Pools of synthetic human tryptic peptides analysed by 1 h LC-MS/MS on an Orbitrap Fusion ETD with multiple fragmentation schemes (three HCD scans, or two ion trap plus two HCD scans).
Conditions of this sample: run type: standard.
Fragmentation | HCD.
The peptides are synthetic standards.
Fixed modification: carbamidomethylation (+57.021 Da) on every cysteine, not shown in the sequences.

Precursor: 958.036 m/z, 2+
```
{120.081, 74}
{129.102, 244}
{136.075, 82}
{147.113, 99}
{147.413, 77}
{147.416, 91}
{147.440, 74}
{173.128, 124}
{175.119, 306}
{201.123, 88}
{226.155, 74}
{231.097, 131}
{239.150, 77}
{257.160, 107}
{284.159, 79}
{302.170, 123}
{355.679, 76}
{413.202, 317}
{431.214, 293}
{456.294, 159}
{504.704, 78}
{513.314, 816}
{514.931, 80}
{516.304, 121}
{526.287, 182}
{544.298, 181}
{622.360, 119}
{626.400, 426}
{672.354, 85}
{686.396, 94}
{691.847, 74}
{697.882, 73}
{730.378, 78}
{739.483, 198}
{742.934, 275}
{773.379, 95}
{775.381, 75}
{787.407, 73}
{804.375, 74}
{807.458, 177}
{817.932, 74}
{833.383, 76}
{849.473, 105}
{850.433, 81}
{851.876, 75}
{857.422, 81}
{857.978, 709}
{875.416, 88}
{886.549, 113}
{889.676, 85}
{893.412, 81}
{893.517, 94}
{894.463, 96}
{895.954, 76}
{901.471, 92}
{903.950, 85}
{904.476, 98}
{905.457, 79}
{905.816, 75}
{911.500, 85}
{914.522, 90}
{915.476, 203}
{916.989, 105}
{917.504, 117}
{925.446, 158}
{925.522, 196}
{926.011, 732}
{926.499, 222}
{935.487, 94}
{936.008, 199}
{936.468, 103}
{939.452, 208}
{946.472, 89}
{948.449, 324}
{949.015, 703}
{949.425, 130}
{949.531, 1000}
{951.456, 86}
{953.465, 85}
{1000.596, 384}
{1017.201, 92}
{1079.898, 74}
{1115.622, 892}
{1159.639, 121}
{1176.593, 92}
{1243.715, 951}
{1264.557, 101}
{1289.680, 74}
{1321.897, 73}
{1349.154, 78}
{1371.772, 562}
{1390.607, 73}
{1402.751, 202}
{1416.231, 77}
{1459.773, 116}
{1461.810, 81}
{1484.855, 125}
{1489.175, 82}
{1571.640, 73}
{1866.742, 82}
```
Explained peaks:
y1 +R	175.119
y4 +PAL	456.294
y5 +G	513.314
y6 +L	626.400
y7 +L	739.483
y8 +F	886.549
y9 +N	1000.596
y10 +D	1115.622
y11 +K	1243.715
y11++	622.360
y12 +Q	1371.772
y12++	686.396
y13 +L	1484.855
y13++	742.934
y14++ +E	807.458
y15++ +T	857.978
y16++ +L	914.522
b2 +SL	201.123
b3 +T	302.170
b4 +E	431.214
b5 +L	544.298
b6 +Q	672.354
b8 +KD	915.476
b10 +NF	1176.593
b11 +L	1289.680
b12 +L	1402.751
b13 +G	1459.773
y15-NH3++	849.473
b3-H2O	284.159
b4-H2O	413.202
b5-H2O	526.287
a2	173.128
a5	516.304
parent-NH3++	949.531
internal TE	231.097
internal QK	257.160
imm F	120.081
Hits:
  SLTELQKDNFLLGPALR (high, 99%)
Modified residues: none; Elemental formula: C86H143N23O26; Intensity explained: 57%; Bonds covered: 14 of 16; Order not fixed by the main ion series: P14-L16